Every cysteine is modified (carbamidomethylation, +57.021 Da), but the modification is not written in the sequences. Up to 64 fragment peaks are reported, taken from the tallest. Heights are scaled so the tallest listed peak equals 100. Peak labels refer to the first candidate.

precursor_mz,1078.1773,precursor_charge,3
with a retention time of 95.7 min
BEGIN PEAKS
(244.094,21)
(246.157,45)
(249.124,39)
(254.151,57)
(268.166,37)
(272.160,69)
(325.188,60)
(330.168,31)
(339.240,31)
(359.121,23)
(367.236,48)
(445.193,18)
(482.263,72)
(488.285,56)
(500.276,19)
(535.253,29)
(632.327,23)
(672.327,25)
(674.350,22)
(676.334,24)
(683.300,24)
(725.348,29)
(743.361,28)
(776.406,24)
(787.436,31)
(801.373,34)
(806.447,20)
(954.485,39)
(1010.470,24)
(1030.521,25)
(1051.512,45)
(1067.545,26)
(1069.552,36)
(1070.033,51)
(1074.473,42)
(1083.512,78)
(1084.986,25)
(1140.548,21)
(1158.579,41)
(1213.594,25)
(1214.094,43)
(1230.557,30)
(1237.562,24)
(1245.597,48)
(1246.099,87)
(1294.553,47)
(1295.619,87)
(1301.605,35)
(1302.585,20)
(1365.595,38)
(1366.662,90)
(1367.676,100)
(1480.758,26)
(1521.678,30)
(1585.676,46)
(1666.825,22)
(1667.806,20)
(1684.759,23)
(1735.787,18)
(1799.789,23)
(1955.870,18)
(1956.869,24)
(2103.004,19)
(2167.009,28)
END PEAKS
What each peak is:
672.33 y6+
801.37 y7+ +E
1074.47 y10+ +GTD
1294.55 y12+ +GY
1365.60 y13+ +A
683.30 y13++
1585.68 y15+ +GY
1684.76 y16+ +V
1799.79 y17+ +D
1955.87 y19+ +GV
1083.51 y21++ +PI
1245.60 y24++ +PNL
272.16 b3+ +VAT
500.28 b5+ +LD
743.36 b7+ +DQ
1067.55 b10+ +PNL
1010.47 y10-CH4SO+
1230.56 y12-CH4SO+
1521.68 y15-CH4SO+
1735.79 y17-CH4SO+
1051.51 y21-CH4SO++
1213.59 y24-CH4SO++
254.15 b3-H2O+
367.24 b4-H2O+
482.26 b5-H2O+
725.35 b7-H2O+
268.17 internal-PIG
325.19 internal-PNL
330.17 internal-TLD
359.12 internal-DDQ
445.19 internal-TLDD
1214.09 y24-CH4SO++ isotope
1246.10 y24++ isotope
1956.87 y19+ isotope
Match: VATLDDQPNLPIGVDVGYAGYGTDEHGGVM(ox)R
Confidence: 90%
Theoretical neutral mass: 3231.5143 Da
Precursor error: -1.3 ppm
Matched intensity: 55%
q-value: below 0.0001
From protein: Scolexin (100101171, Q1HPY5)
Residues: 159-189
Protein's organism: Bombyx mori
Apparently also in the isolation window: TFLQDAIAHQQDIADLEAR, 2+, precursor 1078.04. Ions: y2+ 246.16, b2+ 249.12, y4+ 488.29, y6+ 674.35, b6+ 676.33, y7+ 787.44, y9+ 1030.52, y10+ 1158.58, b15+ 1667.81

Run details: The sample originates from Bombyx mori. Recorded for this sample: material: whole animal; time: pupa, day 3 post-pupation; stage: pupa. Proteolysis: trypsin. The spectra come from Orbitrap Exploris 480, and fragmentation was by HCD.